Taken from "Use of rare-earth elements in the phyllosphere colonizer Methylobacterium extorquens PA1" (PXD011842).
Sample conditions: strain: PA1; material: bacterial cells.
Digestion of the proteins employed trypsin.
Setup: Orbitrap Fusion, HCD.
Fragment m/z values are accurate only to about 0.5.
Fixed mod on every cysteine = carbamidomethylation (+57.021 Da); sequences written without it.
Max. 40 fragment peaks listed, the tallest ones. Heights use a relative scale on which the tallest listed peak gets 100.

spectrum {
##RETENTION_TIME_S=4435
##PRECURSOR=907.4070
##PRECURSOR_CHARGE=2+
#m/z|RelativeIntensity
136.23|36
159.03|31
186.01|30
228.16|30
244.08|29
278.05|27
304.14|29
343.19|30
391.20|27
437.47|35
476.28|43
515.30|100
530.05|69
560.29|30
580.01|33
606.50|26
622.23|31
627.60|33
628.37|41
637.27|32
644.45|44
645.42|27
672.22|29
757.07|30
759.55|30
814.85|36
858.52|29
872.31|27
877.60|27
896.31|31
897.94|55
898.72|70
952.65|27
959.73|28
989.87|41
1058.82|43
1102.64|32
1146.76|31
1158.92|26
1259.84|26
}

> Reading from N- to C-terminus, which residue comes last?
The residue is arginine (R).

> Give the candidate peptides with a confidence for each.
- ASYDQFLMVDEPEGGR, probability 99%

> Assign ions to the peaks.
136.23 (immonium Y) | 159.03 (b2) | 304.14 (b3-H2O) | 437.47 (b4) | 515.30 (y5) | 644.45 (y6) | 759.55 (y7) | 858.52 (y8) | 872.31 (y15(2+)) | 898.72 (parent-H2O(2+)) | 989.87 (y9) | 1102.64 (y10)